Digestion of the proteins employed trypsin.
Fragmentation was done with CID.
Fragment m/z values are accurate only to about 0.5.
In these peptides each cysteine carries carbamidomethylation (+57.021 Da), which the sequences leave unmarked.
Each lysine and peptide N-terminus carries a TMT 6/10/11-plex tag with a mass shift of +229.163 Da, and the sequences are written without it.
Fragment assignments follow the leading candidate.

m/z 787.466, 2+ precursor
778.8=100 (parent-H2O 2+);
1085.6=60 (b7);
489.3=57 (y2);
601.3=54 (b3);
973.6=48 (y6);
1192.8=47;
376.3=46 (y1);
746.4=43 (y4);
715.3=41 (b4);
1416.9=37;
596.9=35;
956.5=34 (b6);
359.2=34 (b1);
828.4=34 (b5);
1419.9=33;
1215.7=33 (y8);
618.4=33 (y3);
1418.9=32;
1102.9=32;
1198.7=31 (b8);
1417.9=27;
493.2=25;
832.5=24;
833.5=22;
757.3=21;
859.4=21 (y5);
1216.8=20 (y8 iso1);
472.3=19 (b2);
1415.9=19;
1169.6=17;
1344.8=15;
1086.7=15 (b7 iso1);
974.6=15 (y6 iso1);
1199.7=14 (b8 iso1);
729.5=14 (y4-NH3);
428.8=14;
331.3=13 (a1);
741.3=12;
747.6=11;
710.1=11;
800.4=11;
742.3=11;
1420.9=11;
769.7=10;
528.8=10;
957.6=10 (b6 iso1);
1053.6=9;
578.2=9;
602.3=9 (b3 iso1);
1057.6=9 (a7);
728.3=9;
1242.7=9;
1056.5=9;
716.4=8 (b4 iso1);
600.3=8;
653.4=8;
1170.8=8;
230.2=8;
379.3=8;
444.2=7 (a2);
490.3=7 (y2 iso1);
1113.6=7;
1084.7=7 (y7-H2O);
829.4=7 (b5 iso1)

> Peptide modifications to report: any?
No, none to report.

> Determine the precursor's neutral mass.
That works out to 1572.917 Da: (m/z − 1.00728) × 2.

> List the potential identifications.
#1 ELENLQELK - near certain, 99%